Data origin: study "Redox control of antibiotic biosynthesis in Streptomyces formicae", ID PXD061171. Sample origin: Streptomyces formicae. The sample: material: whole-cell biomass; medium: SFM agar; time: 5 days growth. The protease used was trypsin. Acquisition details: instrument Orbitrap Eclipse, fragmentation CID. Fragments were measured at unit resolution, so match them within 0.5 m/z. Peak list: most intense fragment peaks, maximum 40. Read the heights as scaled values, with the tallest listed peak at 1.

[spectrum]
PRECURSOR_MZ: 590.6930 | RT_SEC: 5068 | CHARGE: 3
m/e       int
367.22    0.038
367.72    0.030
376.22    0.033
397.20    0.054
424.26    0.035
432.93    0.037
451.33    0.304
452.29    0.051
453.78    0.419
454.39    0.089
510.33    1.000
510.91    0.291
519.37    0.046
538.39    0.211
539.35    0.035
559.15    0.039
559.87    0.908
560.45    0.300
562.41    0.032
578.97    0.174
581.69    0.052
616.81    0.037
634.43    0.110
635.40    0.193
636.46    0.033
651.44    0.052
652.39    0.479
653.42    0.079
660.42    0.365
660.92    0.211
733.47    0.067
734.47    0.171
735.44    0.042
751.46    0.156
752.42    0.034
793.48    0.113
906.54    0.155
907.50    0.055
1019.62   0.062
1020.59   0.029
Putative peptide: [+304.2071]-DPYILIVNSK[+304.2071] (confident)
Elemental formula: C70[13C]14H138N14[15N]4O22
Monoisotopic mass: 1769.0584 Da
Precursor mass error: -0.7 ppm
Share of listed intensity explained: 79%
Cleavage: one end was not made by the enzyme
Stretches of unproven order: D1-I4
Matched peaks: y4++ = 376.22 | y5++ = 432.93 | y1 = 451.33 | y1 isotope = 452.29 | b5++ = 453.78 | b6++ = 510.33 | y2 = 538.39 | y2 isotope = 539.35 | b7++ = 559.87 | b8++ = 616.81 | y3-H2O = 634.43 | y3-NH3 = 635.40 | y3-NH3 isotope = 636.46 | b9-H2O++ = 651.44 | y3 = 652.39 | y3 isotope = 653.42 | b9++ = 660.42 | y4-H2O = 733.47 | y4-NH3 = 734.47 | y4-NH3 isotope = 735.44 | y4 = 751.46 | y4 isotope = 752.42 | b4 = 793.48 | b5 = 906.54 | b5 isotope = 907.50 | b6 = 1019.62 | b6 isotope = 1020.59